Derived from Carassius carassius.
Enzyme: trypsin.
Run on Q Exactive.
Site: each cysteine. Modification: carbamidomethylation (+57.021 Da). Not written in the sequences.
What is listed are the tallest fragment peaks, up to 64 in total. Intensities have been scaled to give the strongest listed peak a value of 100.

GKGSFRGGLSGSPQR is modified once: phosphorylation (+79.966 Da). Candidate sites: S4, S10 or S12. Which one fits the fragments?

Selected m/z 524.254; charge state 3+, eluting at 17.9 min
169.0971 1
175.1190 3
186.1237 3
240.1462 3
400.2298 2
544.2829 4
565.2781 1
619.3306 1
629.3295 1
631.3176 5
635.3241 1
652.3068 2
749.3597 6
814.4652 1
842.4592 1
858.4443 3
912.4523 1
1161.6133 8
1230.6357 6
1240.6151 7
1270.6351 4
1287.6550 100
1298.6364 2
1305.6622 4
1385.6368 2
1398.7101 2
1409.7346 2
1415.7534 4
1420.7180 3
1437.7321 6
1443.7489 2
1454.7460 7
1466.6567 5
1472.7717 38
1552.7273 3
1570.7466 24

S4 is the site: GKGS[+79.9663]FRGGLSGSPQR. Looking at y6 at 631.3176, y9 at 858.4443 and y11 at 1161.6133, the match is with S4, not with S10. Supporting ion data: y5 at 544.2829, y6 at 631.3176 and y11 at 1161.6133. Fit: S4, not S12.

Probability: 99%
Peaks accounted for:
b2-NH3	169.0971
y1	175.1190
b2	186.1237
y3	400.2298
y5	544.2829
y6	631.3176
b9-H3PO4	842.4592
y9	858.4443
y11	1161.6133
y12-H3PO4	1230.6357
y13-H3PO4	1287.6550
y13	1385.6368
y14-H3PO4	1415.7534
prec	1570.7466